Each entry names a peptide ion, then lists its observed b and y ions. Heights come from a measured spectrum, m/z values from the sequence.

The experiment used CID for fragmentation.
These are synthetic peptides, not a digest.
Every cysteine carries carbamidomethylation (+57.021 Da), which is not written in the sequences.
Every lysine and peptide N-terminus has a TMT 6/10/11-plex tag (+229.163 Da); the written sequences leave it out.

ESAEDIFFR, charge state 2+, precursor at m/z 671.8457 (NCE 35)
322.187 (20) <y2+>
349.187 (100) <y5++>
359.213 (80) <b1+>
446.245 (40) <b2+>
469.256 (30) <y3+>
517.282 (40) <b3+>
582.340 (870) <y4+>
646.325 (110) <b4+>
697.367 (90) <y5+>
761.352 (1000) <b5+>
826.409 (20) <y6+>
874.436 (160) <b6+>
897.446 (40) <y7+>
984.479 (120) <y8+>
1021.504 (150) <b7+>
1168.572 (100) <b8+>

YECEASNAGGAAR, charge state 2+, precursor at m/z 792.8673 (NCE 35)
317.193 (10) <y3+>
352.178 (30) <y8++>
374.215 (50) <y4+>
393.234 (270) <b1+>
431.236 (100) <y5+>
502.273 (530) <y6+>
522.276 (520) <b2+>
532.233 (10) <y11++>
596.754 (10) <y12++>
616.316 (120) <y7+>
682.307 (240) <b3+>
703.348 (320) <y8+>
774.385 (1000) <y9+>
811.349 (620) <b4+>
882.386 (480) <b5+>
903.428 (190) <y10+>
969.419 (220) <b6+>
1063.458 (590) <y11+>
1083.461 (220) <b7+>
1154.499 (220) <b8+>
1192.501 (490) <y12+>
1211.520 (90) <b9+>
1268.542 (90) <b10+>
1339.579 (170) <b11+>
1410.616 (250) <b12+>

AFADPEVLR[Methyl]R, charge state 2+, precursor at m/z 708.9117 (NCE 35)
301.207 (10) <b1+>
392.245 (10) <y6++>
448.276 (10) <b2+>
519.313 (20) <b3+>
557.388 (30) <y4+>
621.856 (30) <b9++>
634.340 (1000) <b4+>
686.431 (50) <y5+>
783.484 (720) <y6+>
860.435 (40) <b6+>
1072.588 (10) <b8+>
1242.704 (60) <b9+>

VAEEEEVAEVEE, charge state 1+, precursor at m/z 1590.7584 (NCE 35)
529.318 (60) <b3+>
658.361 (120) <b4+>
787.404 (210) <b5+>
916.446 (580) <b6+>
1015.515 (710) <b7+>
1086.552 (500) <b8+>
1215.594 (1000) <b9+>
1314.663 (660) <b10+>
1443.705 (400) <b11+>

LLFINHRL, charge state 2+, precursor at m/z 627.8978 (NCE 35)
288.203 (50) <y2+>
343.254 (470) <b1+>
400.232 (20) <y6++>
425.262 (150) <y3+>
456.338 (350) <b2+>
484.300 (140) <b6++>
539.305 (290) <y4+>
562.351 (1000) <b7++>
603.407 (340) <b3+>
652.389 (190) <y5+>
716.491 (300) <b4+>
799.457 (530) <y6+>
830.534 (460) <b5+>
912.541 (680) <y7+>
967.593 (180) <b6+>

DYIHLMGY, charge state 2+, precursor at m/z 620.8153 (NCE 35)
239.103 (20) <y2+>
345.197 (30) <b1+>
370.143 (50) <y3+>
379.705 (790) <b4++>
436.247 (1000) <b5++>
483.227 (40) <y4+>
501.768 (360) <b6++>
508.260 (200) <b2+>
530.278 (520) <b7++>
758.403 (230) <b4+>
871.488 (180) <b5+>

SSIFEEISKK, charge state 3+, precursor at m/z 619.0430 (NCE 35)
317.202 (130) <b1+>
367.270 (70) <y2++>
376.276 (430) <y1+>
404.234 (170) <b2+>
410.786 (320) <y3++>
467.328 (1000) <y4++>
517.318 (310) <b3+>
531.850 (760) <y5++>
596.371 (260) <y6++>
664.387 (240) <b4+>
669.905 (640) <y7++>
726.447 (250) <y8++>
733.534 (100) <y2+>
740.427 (230) <b9++>
769.963 (570) <y9++>
793.429 (500) <b5+>
820.566 (340) <y3+>
922.472 (640) <b6+>
933.650 (80) <y4+>
1035.556 (170) <b7+>
1062.692 (70) <y5+>
1122.588 (60) <b8+>
1191.735 (40) <y6+>
1338.803 (30) <y7+>

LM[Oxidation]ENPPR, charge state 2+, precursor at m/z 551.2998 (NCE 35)
175.119 (70) <y1+>
272.172 (30) <y2+>
343.254 (180) <b1+>
369.224 (280) <y3+>
380.176 (20) <y6++>
483.267 (1000) <y4+>
490.290 (130) <b2+>
612.310 (60) <y5+>
619.332 (510) <b3+>
733.375 (460) <b4+>
759.345 (110) <y6+>
830.428 (30) <b5+>
927.481 (40) <b6+>

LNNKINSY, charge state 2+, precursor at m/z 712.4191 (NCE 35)
269.113 (10) <y2+>
343.254 (160) <b1+>
457.297 (80) <b2+>
464.803 (400) <b4++>
521.345 (470) <b5++>
571.340 (90) <b3+>
578.366 (1000) <b6++>
621.882 (500) <b7++>
853.498 (100) <y5+>
928.598 (50) <b4+>
967.541 (100) <y6+>
1041.682 (60) <b5+>
1081.584 (320) <y7+>
1155.725 (20) <b6+>